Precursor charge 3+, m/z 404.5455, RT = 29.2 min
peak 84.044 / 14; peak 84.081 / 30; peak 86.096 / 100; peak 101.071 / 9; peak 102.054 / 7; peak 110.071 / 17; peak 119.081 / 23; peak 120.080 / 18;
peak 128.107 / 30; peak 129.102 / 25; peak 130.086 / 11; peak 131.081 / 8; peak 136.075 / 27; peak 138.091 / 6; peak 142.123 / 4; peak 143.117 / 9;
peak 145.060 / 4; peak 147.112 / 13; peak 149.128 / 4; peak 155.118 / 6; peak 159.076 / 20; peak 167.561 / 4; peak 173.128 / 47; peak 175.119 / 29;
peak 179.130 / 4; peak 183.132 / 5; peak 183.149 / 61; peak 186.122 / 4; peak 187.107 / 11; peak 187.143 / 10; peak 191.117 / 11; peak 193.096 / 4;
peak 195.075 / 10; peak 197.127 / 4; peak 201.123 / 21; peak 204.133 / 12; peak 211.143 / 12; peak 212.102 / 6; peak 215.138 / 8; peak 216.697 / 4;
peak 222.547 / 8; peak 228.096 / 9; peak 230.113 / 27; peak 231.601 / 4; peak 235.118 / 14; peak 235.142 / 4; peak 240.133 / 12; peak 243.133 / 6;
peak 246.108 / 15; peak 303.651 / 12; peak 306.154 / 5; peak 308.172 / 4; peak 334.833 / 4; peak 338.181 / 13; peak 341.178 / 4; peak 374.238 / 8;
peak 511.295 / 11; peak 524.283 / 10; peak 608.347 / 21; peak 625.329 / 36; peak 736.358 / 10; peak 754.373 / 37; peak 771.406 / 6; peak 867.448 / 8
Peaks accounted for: 175.119 -> y1 +R; 338.181 -> y2 +Y; 524.283 -> y3 +K(+58.01); 625.329 -> y4 +T; 754.373 -> y5 +E; 867.448 -> y6 +L; 201.123 -> b2 +VT; 736.358 -> y5-H2O; 240.133 -> b3-H2O; 173.128 -> a2; 228.096 -> TGS-H2O internal; 246.108 -> TGS internal; 84.044 -> imm(E-H2O); 86.096 -> imm(L/I); 102.054 -> imm(E); 136.075 -> imm(Y)
ID: VTGSLETK(+58.01)YR, 0.75 / another sequence or form, 0.25

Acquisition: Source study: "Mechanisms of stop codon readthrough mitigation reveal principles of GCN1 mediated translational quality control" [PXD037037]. Organisms in this study: Caenorhabditis elegans and Homo sapiens. The peptides come from proteins digested with trypsin. The instrument was Q Exactive HF, and the fragmentation method was HCD.